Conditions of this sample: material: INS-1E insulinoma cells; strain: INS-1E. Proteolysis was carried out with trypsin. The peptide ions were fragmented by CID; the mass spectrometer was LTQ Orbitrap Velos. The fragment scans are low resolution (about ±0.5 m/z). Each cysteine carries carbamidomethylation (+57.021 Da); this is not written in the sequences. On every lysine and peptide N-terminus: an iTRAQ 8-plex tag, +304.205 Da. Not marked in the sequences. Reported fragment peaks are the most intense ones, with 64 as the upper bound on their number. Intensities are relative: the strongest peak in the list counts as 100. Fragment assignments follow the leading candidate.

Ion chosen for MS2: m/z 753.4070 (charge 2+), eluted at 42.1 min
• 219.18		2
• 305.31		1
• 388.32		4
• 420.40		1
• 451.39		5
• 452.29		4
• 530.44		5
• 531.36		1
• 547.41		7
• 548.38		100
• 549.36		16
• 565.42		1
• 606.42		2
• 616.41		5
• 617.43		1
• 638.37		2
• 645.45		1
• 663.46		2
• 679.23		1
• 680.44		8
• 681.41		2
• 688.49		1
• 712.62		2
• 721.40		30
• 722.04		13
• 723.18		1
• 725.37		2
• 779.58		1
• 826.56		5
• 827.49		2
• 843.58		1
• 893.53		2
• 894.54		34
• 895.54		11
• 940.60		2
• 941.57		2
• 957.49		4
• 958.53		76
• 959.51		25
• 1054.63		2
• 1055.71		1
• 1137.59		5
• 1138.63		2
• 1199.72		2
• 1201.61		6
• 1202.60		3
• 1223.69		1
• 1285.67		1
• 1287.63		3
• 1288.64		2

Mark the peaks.
451.39  y1
452.29  b1
530.44  y2-H2O
547.41  b2-H2O
548.38  y2
549.36  y2 isotope
680.44  b3
681.41  b3 isotope
826.56  y4
827.49  y4 isotope
941.57  y5
958.53  b5
959.51  b5 isotope

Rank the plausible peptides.
M(ox)LDYDPK
Match probability: 0.99

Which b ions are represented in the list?
b1, b3 and b5.

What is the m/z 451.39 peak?
Peak at m/z 451.39, assigned y1: the last residue (K), charge 1+.

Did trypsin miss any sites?
There are none.